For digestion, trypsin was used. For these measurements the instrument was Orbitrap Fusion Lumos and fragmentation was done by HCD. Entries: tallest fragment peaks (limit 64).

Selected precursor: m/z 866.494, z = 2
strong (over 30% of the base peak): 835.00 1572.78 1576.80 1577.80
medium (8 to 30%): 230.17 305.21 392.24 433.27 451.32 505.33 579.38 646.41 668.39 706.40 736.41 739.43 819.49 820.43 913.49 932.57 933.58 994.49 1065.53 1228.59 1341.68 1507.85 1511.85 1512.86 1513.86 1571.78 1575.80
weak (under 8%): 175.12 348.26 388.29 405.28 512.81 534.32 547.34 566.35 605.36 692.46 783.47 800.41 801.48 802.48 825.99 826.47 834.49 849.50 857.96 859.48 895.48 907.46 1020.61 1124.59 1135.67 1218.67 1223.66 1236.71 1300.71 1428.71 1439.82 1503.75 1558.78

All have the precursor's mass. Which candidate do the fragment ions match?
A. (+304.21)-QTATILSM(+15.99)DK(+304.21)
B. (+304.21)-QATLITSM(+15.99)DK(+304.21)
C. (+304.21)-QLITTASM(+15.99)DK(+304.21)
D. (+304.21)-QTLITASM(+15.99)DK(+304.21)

A
Matched ions (b and y): 10 for A, 6 for B, 5 for C and 6 for D.

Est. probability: 99%
Matched peaks: y1 (451.32), y2 (566.35), y4 (800.41), y5 (913.49), b1 (433.27), b2 (534.32), b3 (605.36), b4 (706.40), b5 (819.49), b6 (932.57), y4-CH4SO (736.41), y5-CH4SO (849.50), y5-H2O (895.48), b5-H2O (801.48), a1 (405.28), precursor-CH4SO^2+ (834.49), intact tag (305.21)